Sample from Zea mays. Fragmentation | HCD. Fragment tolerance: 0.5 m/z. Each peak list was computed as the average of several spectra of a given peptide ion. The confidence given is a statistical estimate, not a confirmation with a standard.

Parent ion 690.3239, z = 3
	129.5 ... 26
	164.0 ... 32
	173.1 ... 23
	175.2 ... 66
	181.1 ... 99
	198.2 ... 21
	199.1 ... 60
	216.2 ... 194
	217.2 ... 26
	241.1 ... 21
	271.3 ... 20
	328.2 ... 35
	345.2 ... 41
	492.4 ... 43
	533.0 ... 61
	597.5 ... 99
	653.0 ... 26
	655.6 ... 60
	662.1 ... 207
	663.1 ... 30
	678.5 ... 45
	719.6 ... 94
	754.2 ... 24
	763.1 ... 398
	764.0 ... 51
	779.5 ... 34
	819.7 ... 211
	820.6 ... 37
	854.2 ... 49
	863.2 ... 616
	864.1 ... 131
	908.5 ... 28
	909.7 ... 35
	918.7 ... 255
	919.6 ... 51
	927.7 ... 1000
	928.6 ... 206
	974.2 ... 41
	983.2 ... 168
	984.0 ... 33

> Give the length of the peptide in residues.
17 residues long.

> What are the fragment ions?
175.2 y1 +R, 492.4 y4 +GFL, 678.5 y5 +W, 779.5 y6 +T, 908.5 y7 +E, 533.0 y8^2+ +R, 597.5 y9^2+ +E, 662.1 y10^2+ +E, 719.6 y11^2+ +D, 763.1 y12^2+ +S, 819.7 y13^2+ +L, 863.2 y14^2+ +S, 927.7 y15^2+ +E, 216.2 b2 +SQ, 345.2 b3 +E, 271.3 y2-17, 653.0 y10-18^2+, 918.7 y15-18^2+, 983.2 y16-17^2+, 198.2 b2-18, 199.1 b2-17, 328.2 b3-17

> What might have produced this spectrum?
SQESLSDEERETWGFLR
Est. probability: 0.99

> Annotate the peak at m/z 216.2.
At m/z 216.2 the ion is b2, which denotes the first 2 residues (SQ), charge 1+.

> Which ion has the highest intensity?
It is y15^2+ at m/z 927.7: the last 15 residues (ESLSDEERETWGFLR), charge 2+.

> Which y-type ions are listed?
y1, y4, y5, y6, y7, y8, y9, y10, y11, y12, y13, y14 and y15.

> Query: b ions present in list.
b2 and b3.